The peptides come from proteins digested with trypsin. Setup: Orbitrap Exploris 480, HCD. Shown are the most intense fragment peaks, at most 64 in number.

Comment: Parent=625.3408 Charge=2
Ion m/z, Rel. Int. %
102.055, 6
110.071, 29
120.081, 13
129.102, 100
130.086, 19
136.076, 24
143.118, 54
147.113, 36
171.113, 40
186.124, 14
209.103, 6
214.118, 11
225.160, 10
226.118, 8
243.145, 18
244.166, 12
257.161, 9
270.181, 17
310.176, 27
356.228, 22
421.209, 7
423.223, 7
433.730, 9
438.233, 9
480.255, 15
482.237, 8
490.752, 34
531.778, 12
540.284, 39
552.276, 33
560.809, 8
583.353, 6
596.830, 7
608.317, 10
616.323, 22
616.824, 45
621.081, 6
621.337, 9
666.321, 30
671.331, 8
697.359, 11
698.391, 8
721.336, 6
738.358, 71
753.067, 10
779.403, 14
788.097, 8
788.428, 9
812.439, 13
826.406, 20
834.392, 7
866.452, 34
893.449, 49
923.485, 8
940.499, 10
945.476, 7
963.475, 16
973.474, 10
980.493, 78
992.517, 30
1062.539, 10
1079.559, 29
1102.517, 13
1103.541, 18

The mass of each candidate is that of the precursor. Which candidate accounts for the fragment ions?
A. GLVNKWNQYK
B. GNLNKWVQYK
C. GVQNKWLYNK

A, i.e. GLVNKWNQYK. Compare the matched b and y ions: 17 for A, 7 for B and 3 for C.

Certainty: secure, 99%
Peak identities: y1-H2O at 129.10, y7 at 980.49, y5 at 738.36, a2 at 143.12, p-NH3^2+ at 616.82, b2 at 171.11, y8^2+ at 540.28, y1 at 147.11, y6 at 866.45, y7^2+ at 490.75, y4 at 552.28, y8 at 1079.56, y2 at 310.18, imm Y at 136.08, y1-NH3 at 130.09, internal-NK at 243.15, b3 at 270.18, y7-NH3 at 963.48, internal-VN-CO at 186.12, b7 at 812.44, y8-NH3^2+ at 531.78, internal-VN at 214.12, b8 at 940.50, y8-NH3 at 1062.54, y6^2+ at 433.73, y3 at 438.23, y7-NH3^2+ at 482.24, b6 at 698.39, y3-NH3 at 421.21, y9^2+ at 596.83, y5-NH3 at 721.34